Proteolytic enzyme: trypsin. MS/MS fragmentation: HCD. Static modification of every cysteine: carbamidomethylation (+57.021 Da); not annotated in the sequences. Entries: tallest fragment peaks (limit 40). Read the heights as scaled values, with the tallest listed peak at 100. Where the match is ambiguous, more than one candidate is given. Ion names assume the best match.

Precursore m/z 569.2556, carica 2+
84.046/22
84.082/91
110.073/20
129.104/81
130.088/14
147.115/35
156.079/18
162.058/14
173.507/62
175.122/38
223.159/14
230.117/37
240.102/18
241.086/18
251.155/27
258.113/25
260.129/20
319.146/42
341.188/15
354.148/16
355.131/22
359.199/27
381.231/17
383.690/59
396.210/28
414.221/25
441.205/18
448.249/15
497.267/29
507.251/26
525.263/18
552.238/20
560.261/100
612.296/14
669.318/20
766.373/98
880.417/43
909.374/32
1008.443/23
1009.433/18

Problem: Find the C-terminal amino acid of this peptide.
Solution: R = arginine.

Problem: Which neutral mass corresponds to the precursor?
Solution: 1136.497 Da = 2 × (m/z − 1.00728).

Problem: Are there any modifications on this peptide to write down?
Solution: No.

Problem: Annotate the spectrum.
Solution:
mz,ion
560.261,prec-H2O++
766.373,y7
383.690,y7++
880.417,y8
175.122,y1
230.117,a2
497.267,y4
258.113,b2
84.046,Imm-E-H2O
355.131,b3-NH3
110.073,Imm-H
669.318,y6
240.102,b2-H2O
241.086,b2-NH3
354.148,b3-H2O
612.296,y5

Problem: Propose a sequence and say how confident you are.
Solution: QENPGDNAHR
Conf.: 90%

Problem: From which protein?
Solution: Homocysteine/cysteine synthase (MET17, P06106), residues 14 to 23.